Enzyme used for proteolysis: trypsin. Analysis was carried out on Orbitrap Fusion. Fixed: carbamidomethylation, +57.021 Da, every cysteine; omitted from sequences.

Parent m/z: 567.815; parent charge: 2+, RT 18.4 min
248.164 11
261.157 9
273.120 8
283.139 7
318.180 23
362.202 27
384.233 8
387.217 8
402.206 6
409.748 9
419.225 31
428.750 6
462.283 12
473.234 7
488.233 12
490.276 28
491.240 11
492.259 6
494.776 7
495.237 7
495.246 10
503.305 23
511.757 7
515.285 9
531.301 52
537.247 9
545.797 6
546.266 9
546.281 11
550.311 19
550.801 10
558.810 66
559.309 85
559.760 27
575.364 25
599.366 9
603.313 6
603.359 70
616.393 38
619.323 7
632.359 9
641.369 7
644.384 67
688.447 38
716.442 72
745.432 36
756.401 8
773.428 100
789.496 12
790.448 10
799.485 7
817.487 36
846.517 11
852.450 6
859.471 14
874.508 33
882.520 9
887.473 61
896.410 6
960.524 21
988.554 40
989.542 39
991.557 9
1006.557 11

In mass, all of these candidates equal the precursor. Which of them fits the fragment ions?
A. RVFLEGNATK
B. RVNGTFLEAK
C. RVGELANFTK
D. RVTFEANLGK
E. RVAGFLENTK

The peptide is RVAGFLENTK (E). The b and y ions that match come to 2 for A, 0 for B, 2 for C, 0 for D and 8 for E.

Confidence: confident
Fragment annotation: 318.180 GFL internal | 362.202 y3 | 384.233 b4 | 387.217 b7++ | 473.234 y4-H2O | 491.240 y4 | 503.305 a5 | 531.301 b5 | 558.810 p-H2O++ | 559.309 p-H2O++ M+1 | 616.393 a6 | 644.384 b6 | 745.432 a7 | 756.401 b7-NH3 | 773.428 b7 | 859.471 a8 | 887.473 b8